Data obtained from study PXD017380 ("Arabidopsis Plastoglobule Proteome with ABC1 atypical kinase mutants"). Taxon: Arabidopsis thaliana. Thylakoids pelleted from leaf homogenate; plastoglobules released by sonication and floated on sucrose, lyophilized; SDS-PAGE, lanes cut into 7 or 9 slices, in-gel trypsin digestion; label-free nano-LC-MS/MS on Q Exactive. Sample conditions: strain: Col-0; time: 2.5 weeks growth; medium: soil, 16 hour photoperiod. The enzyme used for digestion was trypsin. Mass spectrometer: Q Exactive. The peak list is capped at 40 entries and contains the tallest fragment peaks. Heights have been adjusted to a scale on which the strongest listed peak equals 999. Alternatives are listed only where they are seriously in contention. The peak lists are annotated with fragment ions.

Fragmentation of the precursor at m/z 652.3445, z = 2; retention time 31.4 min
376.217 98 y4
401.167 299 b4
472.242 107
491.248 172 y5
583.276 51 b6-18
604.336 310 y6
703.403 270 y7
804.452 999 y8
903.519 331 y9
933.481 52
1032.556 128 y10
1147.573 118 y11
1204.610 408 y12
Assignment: VGDEVTVLDATGK [99%]
Bond coverage: 9 of 12
Measured neutral mass: 1302.674 Da